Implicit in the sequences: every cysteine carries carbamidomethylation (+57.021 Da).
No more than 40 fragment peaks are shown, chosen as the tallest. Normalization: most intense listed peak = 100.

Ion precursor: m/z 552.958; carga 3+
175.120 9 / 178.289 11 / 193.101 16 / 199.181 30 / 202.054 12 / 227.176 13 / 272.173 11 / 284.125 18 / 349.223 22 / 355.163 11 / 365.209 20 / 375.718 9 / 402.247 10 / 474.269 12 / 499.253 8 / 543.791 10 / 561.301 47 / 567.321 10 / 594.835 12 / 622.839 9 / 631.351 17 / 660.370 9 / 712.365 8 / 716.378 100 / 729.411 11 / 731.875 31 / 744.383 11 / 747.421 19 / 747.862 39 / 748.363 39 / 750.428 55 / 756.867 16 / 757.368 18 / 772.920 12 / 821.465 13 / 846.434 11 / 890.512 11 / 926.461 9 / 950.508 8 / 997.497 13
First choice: VIGQNEAVDAVSN(deam)AIR
Assignment confidence: 0.85
Runners-up: something else (0.15)
Chemical formula: C69H117N21O26; Theoretical neutral mass: 1655.8479 Da; Backbone bonds with an ion: 7 of 15; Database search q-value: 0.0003; Residues the ladder does not order: V1-A7, N13-I15
Interpreted peaks:
* 561.301 = y(5)
* 997.497 = b(10)
* 474.269 = y(4)
* 846.434 = y(8)
* 660.370 = y(6)
* 926.461 = b(9)
* 175.120 = y(1)
* 712.365 = b(7)

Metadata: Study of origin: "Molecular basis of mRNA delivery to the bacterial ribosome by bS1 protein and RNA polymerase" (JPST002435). The origin of the sample is Escherichia coli. Recorded for this sample: fraction: peptide SEC fraction 10. Protease for the digest: trypsin. The spectra come from Orbitrap Fusion Lumos, and fragmentation was by HCD.